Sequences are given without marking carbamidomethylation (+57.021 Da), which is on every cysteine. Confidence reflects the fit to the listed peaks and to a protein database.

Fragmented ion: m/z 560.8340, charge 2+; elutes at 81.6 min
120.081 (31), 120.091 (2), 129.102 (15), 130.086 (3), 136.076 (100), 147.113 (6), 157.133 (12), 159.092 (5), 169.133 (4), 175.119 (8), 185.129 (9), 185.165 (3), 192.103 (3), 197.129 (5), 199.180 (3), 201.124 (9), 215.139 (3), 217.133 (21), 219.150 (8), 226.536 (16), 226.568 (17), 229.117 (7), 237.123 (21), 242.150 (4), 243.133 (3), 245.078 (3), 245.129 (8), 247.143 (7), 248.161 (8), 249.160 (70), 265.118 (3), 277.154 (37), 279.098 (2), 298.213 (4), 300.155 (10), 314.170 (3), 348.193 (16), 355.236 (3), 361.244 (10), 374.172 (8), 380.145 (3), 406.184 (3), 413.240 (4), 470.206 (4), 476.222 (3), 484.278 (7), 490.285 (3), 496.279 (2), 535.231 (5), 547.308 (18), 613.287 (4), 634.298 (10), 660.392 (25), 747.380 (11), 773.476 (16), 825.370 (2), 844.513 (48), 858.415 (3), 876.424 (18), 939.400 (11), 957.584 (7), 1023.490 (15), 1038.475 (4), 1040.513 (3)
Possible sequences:
#1 YLAIIGELTK - 0.99
Molecular formula: C53H89N11O15
Calculated monoisotopic mass: 1119.6540 Da
Intensity explained: 58%
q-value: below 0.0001
From protein: Transcriptional regulator (Ferpe_2047, H9UF01)
Taxon: Fervidobacterium pennivorans
Order taken from the database: Y1-L2
Fragment assignments:
Y immonium: 136.076
a2: 249.160
y8: 844.513
b2: 277.154
y6: 660.392
y5: 547.308
b3: 348.193
y7: 773.476
y1-H2O: 129.102
int LA-CO: 157.133
y3: 361.244
int IGE: 300.155
int LA: 185.129
y2: 248.161
y1: 147.113
int LT-H2O: 197.129
int LAI: 298.213
int IIGE: 413.240
y1-NH3: 130.086
int AIIG: 355.236
int EL: 243.133
int LT: 215.139
y4: 490.285

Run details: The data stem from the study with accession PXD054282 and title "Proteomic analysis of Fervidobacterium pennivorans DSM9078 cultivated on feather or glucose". The sample analysed here came from Fervidobacterium pennivorans DSM 9078. Recorded for this sample: strain: DSM 9078; genome: CP003260. Digestion of the proteins employed trypsin. Instrument used: Orbitrap Exploris 480.